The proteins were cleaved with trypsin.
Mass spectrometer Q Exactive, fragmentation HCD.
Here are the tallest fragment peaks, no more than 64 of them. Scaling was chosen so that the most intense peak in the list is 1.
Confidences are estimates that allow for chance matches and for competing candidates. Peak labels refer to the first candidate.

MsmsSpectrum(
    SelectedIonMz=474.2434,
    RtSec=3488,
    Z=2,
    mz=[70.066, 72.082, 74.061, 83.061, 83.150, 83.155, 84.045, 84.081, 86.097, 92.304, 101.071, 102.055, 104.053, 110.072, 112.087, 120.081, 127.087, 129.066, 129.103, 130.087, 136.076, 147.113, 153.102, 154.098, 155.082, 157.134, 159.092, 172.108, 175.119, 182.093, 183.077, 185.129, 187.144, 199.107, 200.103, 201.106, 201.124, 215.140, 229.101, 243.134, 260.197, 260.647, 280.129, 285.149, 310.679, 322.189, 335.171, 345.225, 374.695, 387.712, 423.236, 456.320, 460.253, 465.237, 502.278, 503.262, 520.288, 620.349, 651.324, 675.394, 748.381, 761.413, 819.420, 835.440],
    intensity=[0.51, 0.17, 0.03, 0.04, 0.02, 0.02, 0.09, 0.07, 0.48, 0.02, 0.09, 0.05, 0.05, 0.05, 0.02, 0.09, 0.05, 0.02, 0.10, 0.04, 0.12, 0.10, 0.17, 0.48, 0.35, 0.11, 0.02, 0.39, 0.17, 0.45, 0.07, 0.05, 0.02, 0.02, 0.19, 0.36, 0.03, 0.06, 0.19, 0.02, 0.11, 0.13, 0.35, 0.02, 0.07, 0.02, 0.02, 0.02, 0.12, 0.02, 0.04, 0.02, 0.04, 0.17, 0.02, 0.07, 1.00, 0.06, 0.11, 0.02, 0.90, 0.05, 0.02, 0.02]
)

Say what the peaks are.
175.12 [y_1 +R]; 322.19 [y_2 +F]; 423.24 [y_3 +T]; 520.29 [y_4 +P]; 260.65 [y_4 2+]; 651.32 [y_5 +M]; 748.38 [y_6 +P]; 374.70 [y_6 2+]; 819.42 [y_7 +A]; 200.10 [b_2 +QA]; 502.28 [y_4-H2O]; 503.26 [y_4-NH3]; 182.09 [b_2-H2O]; 183.08 [b_2-NH3]; 280.13 [b_3-NH3]; 101.07 [a_1]; 172.11 [a_2]; 465.24 [prec-H2O 2+]; 199.11 [PT internal]; 201.11 [PM-CO internal]; 229.10 [PM internal]; 70.07 [imm. P]; 74.06 [imm. T]; 84.05 [imm. Q-NH3]; 104.05 [imm. M]; 112.09 [imm. R-NH3]; 120.08 [imm. F]

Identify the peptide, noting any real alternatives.
* QAPMPTFR	secure

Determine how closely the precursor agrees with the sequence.
theoretical_mz=474.2420; error=+2.9 ppm.

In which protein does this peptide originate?
Acyl-CoA 6-desaturase (Fads2, Q9Z0R9), residues 15 to 22.

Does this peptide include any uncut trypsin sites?
Count: 0.